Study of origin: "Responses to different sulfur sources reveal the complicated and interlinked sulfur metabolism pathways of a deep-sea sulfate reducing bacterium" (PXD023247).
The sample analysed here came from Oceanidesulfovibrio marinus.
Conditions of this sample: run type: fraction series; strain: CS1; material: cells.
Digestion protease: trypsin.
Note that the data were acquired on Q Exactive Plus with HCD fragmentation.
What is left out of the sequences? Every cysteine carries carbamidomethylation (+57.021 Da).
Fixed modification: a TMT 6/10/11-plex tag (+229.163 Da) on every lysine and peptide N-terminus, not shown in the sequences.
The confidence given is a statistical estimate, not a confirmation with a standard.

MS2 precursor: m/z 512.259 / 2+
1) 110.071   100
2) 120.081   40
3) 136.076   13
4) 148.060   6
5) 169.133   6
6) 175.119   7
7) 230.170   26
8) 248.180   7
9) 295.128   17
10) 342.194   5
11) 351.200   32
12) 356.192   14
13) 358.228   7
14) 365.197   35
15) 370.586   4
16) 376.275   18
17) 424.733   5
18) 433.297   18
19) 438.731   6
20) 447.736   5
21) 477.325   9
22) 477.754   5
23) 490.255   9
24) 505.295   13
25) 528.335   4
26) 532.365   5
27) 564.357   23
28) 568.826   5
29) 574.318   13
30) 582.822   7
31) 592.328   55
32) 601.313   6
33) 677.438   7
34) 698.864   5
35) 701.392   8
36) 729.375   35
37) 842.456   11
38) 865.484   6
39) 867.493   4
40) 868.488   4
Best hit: GAFSHFE
Chance of being right: 0.95
Formula: C45[13C]4H67N10[15N]O13
Backbone bonds with an ion: 5 of 6
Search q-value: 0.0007
Order taken from the database: G1-A2
Fragment assignments:
- 110.071: immonium H
- 120.081: immonium F
- 148.060: y1
- 230.170: intact tag
- 295.128: y2
- 356.192: b5-18^2
- 358.228: b2
- 365.197: b5^2
- 438.731: b6^2
- 505.295: b3
- 574.318: b4-18
- 592.328: b4